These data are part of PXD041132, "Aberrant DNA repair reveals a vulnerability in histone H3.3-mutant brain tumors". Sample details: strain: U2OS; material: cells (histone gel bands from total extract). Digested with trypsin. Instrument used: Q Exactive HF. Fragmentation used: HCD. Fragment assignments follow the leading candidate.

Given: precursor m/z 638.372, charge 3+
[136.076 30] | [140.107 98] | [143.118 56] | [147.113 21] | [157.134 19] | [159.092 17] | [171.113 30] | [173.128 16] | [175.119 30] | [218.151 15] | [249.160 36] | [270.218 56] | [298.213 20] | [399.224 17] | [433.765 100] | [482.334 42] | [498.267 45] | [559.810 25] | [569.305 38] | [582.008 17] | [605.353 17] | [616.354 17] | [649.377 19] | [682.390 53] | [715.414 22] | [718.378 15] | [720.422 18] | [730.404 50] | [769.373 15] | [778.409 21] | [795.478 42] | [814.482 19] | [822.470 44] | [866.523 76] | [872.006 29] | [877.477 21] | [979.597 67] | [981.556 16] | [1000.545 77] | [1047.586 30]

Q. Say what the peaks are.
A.
ion	m/z
y(1) +K	147.113
y(2) +A	218.151
y(9)	866.523
y(9) 2+	433.765
y(10) +D	981.556
y(11) 2+ +H	559.810
y(12) 2+ +I	616.354
y(14) 2+ +DI	730.404
y(15) 2+ +K(prop)	822.470
y(16) 2+ +V	872.006
b(2) +GI	171.113
b(9)	1047.586
a(2)	143.118
internal-VK(prop)D	399.224

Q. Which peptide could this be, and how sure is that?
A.
1) GIVK(prop)DIIHDPGRGAPLAK: 0.90

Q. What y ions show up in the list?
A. y1, y2, y9, y10, y11, y12, y14, y15 and y16.

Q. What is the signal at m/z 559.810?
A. At m/z 559.810 the ion is y(11) 2+, which denotes the last 11 residues (HDPGRGAPLAK), charge 2+.